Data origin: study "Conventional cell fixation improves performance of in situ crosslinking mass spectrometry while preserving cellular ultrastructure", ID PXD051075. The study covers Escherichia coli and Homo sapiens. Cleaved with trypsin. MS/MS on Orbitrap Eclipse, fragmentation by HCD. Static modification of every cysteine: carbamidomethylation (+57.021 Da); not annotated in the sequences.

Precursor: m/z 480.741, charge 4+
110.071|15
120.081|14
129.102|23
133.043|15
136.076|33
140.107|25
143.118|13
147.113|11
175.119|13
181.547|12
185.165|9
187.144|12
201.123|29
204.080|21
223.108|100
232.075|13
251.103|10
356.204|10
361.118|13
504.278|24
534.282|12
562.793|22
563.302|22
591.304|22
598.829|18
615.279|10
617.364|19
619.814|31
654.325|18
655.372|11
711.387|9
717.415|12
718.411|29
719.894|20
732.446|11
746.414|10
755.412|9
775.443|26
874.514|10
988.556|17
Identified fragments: y1 +K at 147.113, y6 at 775.443, y7 +V at 874.514, y8 +N at 988.556, y10^2 +AH at 598.829, y11^2 +I at 655.372, y12^2 +E at 719.894, y13^2 +A at 755.412, b2 +SY at 251.103, y1-18 at 129.102, y12-17^2 at 711.387, a2 at 223.108, int. CA-28 at 204.080, int. CA at 232.075, int. CAE at 361.118, imm(H) at 110.071, imm(C(cam)) at 133.043, imm(Y) at 136.076
Proposed sequence: SYCAEIAHNVSSK(+56.03)NRK
Match confidence: 80%
Precursor neutral mass: 1918.935 Da